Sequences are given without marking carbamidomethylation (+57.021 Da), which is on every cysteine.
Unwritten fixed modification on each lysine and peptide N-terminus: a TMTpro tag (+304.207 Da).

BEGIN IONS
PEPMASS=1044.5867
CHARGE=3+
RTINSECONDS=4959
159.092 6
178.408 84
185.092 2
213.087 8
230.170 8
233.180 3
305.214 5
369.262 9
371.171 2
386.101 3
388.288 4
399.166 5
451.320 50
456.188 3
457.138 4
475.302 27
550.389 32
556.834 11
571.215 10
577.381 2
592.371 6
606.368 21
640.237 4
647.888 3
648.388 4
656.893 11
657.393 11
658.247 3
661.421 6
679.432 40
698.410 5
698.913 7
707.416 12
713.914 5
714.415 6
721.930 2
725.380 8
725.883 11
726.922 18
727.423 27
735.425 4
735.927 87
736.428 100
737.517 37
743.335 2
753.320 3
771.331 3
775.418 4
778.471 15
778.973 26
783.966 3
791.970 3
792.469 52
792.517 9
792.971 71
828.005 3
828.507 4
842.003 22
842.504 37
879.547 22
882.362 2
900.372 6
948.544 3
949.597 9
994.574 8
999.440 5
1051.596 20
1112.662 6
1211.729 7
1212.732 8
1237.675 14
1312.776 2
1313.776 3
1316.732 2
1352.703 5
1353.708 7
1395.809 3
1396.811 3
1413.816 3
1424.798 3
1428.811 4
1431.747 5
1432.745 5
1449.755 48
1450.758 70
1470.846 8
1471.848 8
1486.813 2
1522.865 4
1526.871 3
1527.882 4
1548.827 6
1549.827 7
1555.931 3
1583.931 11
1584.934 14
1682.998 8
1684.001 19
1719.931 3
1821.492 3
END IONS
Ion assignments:
ion	m/z
y1+	451.320
y2+	550.389
y3+	679.432
y4+	792.517
y5+	879.547
y6+	994.574
y7+	1051.596
y8+	1237.675
y9+	1352.703
y10+	1449.755
y10++	725.380
y11+	1548.827
b1+	737.517
b1++	369.262
b3+	949.597
b3++	475.302
b4+	1112.662
b4++	556.834
b5+	1211.729
b5++	606.368
b6+	1312.776
b6++	656.893
b7+	1413.816
b7++	707.416
b8+	1470.846
b8++	735.927
b9+	1583.931
b9++	792.469
b10+	1682.998
b10++	842.003
y3-H2O+	661.421
y10-H2O+	1431.747
b6-H2O++	647.888
b7-H2O+	1395.809
b7-H2O++	698.410
b8-H2O++	726.922
a9+	1555.931
int. PD-CO	185.092
int. PD	213.087
int. PDW	399.166
int. PDWG	456.188
int. PDWGD	571.215
int. PDWGDS	658.247
imm(W)	159.092
cleaved tag	305.214
b6-H2O++ iso1	648.388
b6++ iso1	657.393
b7-H2O++ iso1	698.913
y10++ iso1	725.883
b8-H2O++ iso1	727.423
b8++ iso1	736.428
b9++ iso1	792.971
b10++ iso1	842.504
b5+ iso1	1212.732
b6+ iso1	1313.776
y9+ iso1	1353.708
b7-H2O+ iso1	1396.811
y10-H2O+ iso1	1432.745
y10+ iso1	1450.758
b8+ iso1	1471.848
y11+ iso1	1549.827
b9+ iso1	1584.934
Ranked matches:
1) KPDYVTTGIVPDWGDSIEVK | near certain
Mods: only the fixed ones
Precursor error: +0.3 ppm
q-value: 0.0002
Source protein: Methionine aminopeptidase 1D, mitochondrial (METAP1D, Q6UB28)
Taxon: Homo sapiens
Measured neutral mass: 3130.738 Da

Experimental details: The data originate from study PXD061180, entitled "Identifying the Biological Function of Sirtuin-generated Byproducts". The material is from Homo sapiens. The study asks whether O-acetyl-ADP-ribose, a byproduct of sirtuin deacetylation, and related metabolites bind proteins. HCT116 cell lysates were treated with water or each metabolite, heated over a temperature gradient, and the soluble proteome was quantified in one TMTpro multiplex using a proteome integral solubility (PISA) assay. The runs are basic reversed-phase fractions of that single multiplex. Sample details: strain: HCT116; material: cell lysate; extract: soluble fraction after 48-58 °C heat gradient; multiplexed treatments: water control, O-acetyl-ADP-ribose, ADP-ribose, nicotinamide, NAD, AMP (1 mM each). Digest: trypsin. The peptide ions were fragmented by HCD; the mass spectrometer was Orbitrap Fusion Lumos.